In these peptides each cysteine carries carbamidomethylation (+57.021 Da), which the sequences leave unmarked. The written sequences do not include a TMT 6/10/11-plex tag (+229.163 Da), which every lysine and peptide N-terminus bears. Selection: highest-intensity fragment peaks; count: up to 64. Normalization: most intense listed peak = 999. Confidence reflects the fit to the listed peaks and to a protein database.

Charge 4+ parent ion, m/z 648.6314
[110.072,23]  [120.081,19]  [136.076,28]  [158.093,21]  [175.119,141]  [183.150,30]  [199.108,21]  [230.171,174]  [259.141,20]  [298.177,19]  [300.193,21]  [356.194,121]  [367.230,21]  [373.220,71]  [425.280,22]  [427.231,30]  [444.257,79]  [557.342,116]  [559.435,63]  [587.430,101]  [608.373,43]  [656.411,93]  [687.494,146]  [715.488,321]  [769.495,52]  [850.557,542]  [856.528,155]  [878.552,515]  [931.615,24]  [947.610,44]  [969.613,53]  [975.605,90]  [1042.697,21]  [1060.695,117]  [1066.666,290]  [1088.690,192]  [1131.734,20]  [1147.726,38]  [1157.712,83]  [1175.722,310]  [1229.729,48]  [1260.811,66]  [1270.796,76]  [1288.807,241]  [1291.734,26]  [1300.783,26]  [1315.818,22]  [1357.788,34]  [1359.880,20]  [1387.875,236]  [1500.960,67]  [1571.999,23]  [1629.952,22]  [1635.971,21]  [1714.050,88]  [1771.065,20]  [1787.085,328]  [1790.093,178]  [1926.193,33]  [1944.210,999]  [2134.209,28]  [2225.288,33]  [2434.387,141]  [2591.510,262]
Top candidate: HLQLAIRN[+0.9840]DEELNKLLGR
Conf.: leaning, 65%
Not ruled out: none in contention
Observed mass: 2590.496 Da
Assignments: 110.072 = imm(H), 158.093 = y1-17, 175.119 = y1, 230.171 = whole tag, 367.230 = b1, 608.373 = b3, 1042.697 = y7, 1291.734 = b9, 1300.783 = y9, 2134.209 = b14, 2225.288 = y17, 2591.510 = prec

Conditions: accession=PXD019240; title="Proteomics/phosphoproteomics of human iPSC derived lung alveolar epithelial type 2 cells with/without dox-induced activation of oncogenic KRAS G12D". Species of origin: Homo sapiens. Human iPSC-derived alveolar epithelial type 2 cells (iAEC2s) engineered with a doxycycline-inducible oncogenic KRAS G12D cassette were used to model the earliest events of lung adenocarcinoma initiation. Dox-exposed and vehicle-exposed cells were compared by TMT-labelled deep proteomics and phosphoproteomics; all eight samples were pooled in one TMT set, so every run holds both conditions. Experimental condition: strain: iPSC line with NKX2-1 GFP and SFTPC tdTomato reporters; material: iPSC-derived alveolar epithelial type 2 cells; genotype: doxycycline-inducible KRAS G12D in AAVS1; extract: whole proteome; tmt mix: doxycycline vs vehicle. Proteins were proteolysed with trypsin. MS instrument: Q Exactive HF-X. The peak lists were processed by MaxQuant, which moves fragments of known charge to their 1+ m/z.